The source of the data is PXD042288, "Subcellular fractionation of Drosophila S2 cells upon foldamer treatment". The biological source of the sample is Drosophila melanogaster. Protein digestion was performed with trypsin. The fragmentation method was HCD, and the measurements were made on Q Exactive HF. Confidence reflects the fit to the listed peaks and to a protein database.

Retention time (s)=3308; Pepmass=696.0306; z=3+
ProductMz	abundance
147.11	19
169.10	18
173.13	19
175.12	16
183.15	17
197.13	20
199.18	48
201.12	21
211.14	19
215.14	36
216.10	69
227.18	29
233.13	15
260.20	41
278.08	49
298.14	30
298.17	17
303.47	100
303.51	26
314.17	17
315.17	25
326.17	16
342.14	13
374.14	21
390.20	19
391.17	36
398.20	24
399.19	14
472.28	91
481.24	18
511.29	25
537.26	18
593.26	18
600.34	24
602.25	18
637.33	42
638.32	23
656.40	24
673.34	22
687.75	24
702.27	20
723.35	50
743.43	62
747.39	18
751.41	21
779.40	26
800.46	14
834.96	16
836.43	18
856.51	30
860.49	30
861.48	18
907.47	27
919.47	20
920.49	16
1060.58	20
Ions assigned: 147.11 is y1 | 260.20 is y2 | 472.28 is y4 | 656.40 is y6 | 743.43 is y7 | 856.51 is y8 | 779.40 is y14(2+) | 216.10 is b2 | 315.17 is b3 | 298.14 is b3-NH3 | 398.20 is b4-H2O | 399.19 is b4-NH3 | 511.29 is b5-H2O | 326.17 is int. LPD
Likeliest peptide: TNVTLPAEEQM[Oxidation]ISALPDIK, high
Calculated mass: 2085.0664 Da | Intensity explained: 32% | Cleavages seen: 9 of 18 | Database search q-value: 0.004 | Protein match: Probable protein phosphatase CG10417 (CG10417, Q7K4Q5) | Location: 472-490 | Taxon: Drosophila melanogaster | Measured neutral mass: 2085.070 Da | Order not fixed by the main ion series: T1-N2, T4-L5, P6-M11, A14-L15, P16-D17